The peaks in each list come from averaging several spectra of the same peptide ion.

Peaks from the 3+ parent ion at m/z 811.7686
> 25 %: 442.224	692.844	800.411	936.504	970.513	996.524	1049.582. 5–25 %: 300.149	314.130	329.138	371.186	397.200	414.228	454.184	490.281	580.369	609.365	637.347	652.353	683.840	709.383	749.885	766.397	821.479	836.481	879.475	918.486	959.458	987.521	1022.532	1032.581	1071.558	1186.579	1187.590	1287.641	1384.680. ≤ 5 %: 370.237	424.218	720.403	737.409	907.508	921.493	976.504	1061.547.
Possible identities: {"AAADLPLGGLGLPTDTGLYFTEIK": "99%"}
PTMs: none
Chemical formula: C112H177N25O35
Theoretical neutral mass: 2432.2839 Da
Cleavages seen: 15 of 23
Residues whose order the peaks leave open: A1-D4, P6-L7, G17-L18, T21-K24
Fragment annotation: 300.149 ADL internal, 314.130 PTD internal, 329.138 b4, 371.186 AADL internal, 397.200 ADLP internal, 414.228 a5, 424.218 b5-H2O, 442.224 b5, 490.281 y4, 637.347 y5, 652.353 b7, 683.840 y12-H2O^2, 692.844 y12^2, 709.383 b8, 766.397 b9, 800.411 y6, 879.475 b10, 918.486 b11-H2O, 936.504 b11, 970.513 y8, 987.521 y19-H2O^2, 996.524 y19^2, 1049.582 b12, 1071.558 y9, 1186.579 y10, 1187.590 y10 iso1, 1287.641 y11, 1384.680 y12

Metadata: Sample: Zea mays. Fragmentation by CID.